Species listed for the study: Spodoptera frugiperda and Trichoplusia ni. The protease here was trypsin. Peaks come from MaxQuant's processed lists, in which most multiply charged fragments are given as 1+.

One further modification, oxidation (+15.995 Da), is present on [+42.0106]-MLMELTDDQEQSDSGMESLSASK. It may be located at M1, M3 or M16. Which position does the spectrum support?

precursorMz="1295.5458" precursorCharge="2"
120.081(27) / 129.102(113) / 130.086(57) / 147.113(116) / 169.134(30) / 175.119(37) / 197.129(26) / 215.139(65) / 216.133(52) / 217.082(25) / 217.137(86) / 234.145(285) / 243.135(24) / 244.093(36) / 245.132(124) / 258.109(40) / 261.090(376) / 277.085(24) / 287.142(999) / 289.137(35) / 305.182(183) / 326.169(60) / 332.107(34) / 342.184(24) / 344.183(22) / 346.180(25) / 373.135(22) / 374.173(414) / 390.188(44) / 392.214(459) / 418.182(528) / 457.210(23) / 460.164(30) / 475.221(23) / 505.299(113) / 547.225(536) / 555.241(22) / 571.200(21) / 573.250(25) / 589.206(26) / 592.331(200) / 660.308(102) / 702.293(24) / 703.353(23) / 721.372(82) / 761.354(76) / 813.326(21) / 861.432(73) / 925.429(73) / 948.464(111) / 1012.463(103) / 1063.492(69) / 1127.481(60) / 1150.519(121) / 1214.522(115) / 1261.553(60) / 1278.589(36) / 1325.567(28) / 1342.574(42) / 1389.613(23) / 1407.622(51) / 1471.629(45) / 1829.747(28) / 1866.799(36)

Take b3+ at 418.182, b4+ at 547.225 and y12+ at 1214.522: this evidence fits M16 and not M3. Supporting ion data: b2+ at 287.142, b3+ at 418.182 and b4+ at 547.225. Fit: M16, not M1. Result: site M16, [+42.0106]-MLMELTDDQEQSDSGM[+15.9949]ESLSASK.

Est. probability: 0.99
Annotated peaks:
129.102	y1-H2O+
130.086	y1-NH3+
147.113	y1+
197.129	int(LT-H2O)
215.139	int(LT)
216.133	y2-H2O+
217.082	int(TD)
217.137	int(LM-CO)
234.145	y2+
243.135	int(EL)
244.093	int(DQ)
245.132	int(LM)
258.109	int(QE)
261.090	int(ME)
277.085	int(M[+15.9949]E)
287.142	b2+
305.182	y3+
326.169	int(ELT-H2O)
332.107	int(TDD)
344.183	int(ELT)
373.135	int(DQE)
374.173	int(LME)
390.188	a3+
392.214	y4+
418.182	b3+
460.164	int(TDDQ)
475.221	int(MELT)
505.299	y5+
547.225	b4+
555.241	y11-H2O++
592.331	y6+
660.308	b5+
721.372	y7+
761.354	b6+
861.432	y9-CH4SO+
925.429	y9+
948.464	y10-CH4SO+
1012.463	y10+
1063.492	y11-CH4SO+
1127.481	y11+
1150.519	y12-CH4SO+
1214.522	y12+
1278.589	y13-CH4SO+
1342.574	y13+
1407.622	y14-CH4SO+
1471.629	y14+
1829.747	y17+